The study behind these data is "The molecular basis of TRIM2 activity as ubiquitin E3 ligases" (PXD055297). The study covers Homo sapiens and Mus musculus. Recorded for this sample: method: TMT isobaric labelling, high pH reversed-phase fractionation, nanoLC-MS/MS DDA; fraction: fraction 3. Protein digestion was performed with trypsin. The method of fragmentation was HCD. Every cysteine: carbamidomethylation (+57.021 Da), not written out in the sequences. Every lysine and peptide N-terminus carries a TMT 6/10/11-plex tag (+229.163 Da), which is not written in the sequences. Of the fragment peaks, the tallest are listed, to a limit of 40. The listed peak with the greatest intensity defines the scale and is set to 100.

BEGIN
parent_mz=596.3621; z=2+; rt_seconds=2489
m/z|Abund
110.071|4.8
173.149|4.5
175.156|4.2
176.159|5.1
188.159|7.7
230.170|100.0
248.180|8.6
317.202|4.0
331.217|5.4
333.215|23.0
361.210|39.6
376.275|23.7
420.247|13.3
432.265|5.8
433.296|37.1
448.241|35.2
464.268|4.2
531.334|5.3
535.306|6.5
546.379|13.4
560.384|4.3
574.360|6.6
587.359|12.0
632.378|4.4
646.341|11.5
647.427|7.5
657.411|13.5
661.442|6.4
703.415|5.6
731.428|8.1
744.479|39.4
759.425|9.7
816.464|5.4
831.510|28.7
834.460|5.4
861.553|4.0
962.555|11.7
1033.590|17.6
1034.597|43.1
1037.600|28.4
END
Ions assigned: 230.170 -> intact tag, 333.215 -> a1, 361.210 -> b1, 376.275 -> y1, 420.247 -> a2, 433.296 -> y2, 448.241 -> b2, 546.379 -> y3, 587.359 -> prec-H2O 2+, 646.341 -> b4, 647.427 -> y4, 731.428 -> a5, 744.479 -> y5, 759.425 -> b5, 831.510 -> y6
Best hit: MSPTIGK
Match confidence: secure
Mods: only the fixed ones
Formula: C47[13C]8H96N10[15N]2O14S
Theoretical neutral mass: 1190.7099 Da
Matched intensity: 64%
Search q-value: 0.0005
Order taken from the database: none